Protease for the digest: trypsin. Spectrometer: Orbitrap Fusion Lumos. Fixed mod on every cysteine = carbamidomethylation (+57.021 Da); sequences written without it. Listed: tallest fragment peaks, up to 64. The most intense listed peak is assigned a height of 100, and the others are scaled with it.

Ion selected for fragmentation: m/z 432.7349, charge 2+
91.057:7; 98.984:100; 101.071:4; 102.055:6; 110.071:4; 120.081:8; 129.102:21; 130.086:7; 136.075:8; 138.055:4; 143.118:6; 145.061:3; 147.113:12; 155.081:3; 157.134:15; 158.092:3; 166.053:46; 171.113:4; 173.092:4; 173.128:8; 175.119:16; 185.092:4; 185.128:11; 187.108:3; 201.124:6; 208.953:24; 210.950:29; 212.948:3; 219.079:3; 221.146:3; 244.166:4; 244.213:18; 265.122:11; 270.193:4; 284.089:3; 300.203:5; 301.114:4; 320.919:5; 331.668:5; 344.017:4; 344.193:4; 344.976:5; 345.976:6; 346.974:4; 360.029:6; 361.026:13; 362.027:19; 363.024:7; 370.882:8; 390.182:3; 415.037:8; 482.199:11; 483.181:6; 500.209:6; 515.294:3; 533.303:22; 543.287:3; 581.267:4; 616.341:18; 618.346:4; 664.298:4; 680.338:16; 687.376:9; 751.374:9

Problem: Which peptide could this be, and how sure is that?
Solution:
1. LAM(+15.99)TGSIR (firm)

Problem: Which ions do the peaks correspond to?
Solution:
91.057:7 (none); 98.984:100 (none); 101.071:4 (none); 102.055:6 (none); 110.071:4 (none); 120.081:8 (none); 129.102:21 (none); 130.086:7 (none); 136.075:8 (none); 138.055:4 (none); 143.118:6 (none); 145.061:3 (none); 147.113:12 (none); 155.081:3 (none); 157.134:15 (a2+); 158.092:3 (y1-NH3+); 166.053:46 (none); 171.113:4 (none); 173.092:4 (none); 173.128:8 (none); 175.119:16 (y1+); 185.092:4 (none); 185.128:11 (b2+); 187.108:3 (none); 201.124:6 (none); 208.953:24 (none); 210.950:29 (none); 212.948:3 (none); 219.079:3 (none); 221.146:3 (none); 244.166:4 (none); 244.213:18 (none); 265.122:11 (none); 270.193:4 (y2-H2O+); 284.089:3 (none); 300.203:5 (none); 301.114:4 (none); 320.919:5 (none); 331.668:5 (y6-H2O++); 344.017:4 (none); 344.193:4 (none); 344.976:5 (none); 345.976:6 (none); 346.974:4 (none); 360.029:6 (none); 361.026:13 (none); 362.027:19 (none); 363.024:7 (none); 370.882:8 (none); 390.182:3 (none); 415.037:8 (none); 482.199:11 (none); 483.181:6 (none); 500.209:6 (none); 515.294:3 (y5-H2O+); 533.303:22 (y5+); 543.287:3 (none); 581.267:4 (none); 616.341:18 (y6-CH4SO+); 618.346:4 (none); 664.298:4 (none); 680.338:16 (y6+); 687.376:9 (y7-CH4SO+); 751.374:9 (y7+)